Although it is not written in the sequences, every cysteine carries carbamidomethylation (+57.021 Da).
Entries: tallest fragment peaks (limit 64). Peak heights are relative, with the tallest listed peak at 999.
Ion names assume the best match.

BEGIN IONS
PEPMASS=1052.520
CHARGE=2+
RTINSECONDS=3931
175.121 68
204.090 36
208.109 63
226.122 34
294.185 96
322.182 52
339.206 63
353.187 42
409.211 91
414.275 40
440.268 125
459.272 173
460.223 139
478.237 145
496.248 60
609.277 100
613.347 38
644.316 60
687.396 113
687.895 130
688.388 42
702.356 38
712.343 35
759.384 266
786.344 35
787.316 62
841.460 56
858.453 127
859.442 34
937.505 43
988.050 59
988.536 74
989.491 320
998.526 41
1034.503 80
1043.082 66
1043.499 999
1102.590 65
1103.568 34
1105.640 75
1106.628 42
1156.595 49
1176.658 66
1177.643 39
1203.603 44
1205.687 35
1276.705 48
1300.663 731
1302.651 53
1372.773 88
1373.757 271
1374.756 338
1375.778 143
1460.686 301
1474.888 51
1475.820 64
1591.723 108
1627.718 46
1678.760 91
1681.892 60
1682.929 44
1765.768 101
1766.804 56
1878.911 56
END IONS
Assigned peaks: 175.121 = y1 +R, 459.272 = y4 +GQV, 702.356 = y6 +QD, 759.384 = y7 +G, 858.453 = y8 +V, 989.491 = y9 +M, 1102.590 = y10 +I, 1203.603 = y11 +T, 1300.663 = y12 +P, 1460.686 = y13 +C, 1591.723 = y14 +M, 1678.760 = y15 +S, 1765.768 = y16 +S, 1878.911 = y17 +L, 226.122 = b2 +QP, 339.206 = b3 +L, 644.316 = b6 +SSM, 208.109 = b2-H2O, 322.182 = b3-NH3, 409.211 = b4-NH3, 496.248 = b5-NH3, 786.344 = b7-H2O, 787.316 = b7-NH3, 1627.718 = b15-H2O, 1043.499 = parent-H2O(2+)
Putative IDs:
#1 QPLSSMCPTIMVGQDGQVR (0.99)
Mods: only the fixed ones
Molecular formula: C86H146N26O29S3
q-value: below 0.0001
Neutral mass: 2103.025 Da

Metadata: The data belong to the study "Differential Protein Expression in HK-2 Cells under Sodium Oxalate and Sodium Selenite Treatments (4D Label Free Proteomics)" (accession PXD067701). The sample material stems from Homo sapiens. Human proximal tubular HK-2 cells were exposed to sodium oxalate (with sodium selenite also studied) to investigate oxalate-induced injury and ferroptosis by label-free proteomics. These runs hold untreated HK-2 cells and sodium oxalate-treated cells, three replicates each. The protease used was trypsin. The instrument in this experiment was Q Exactive; ions were fragmented by HCD.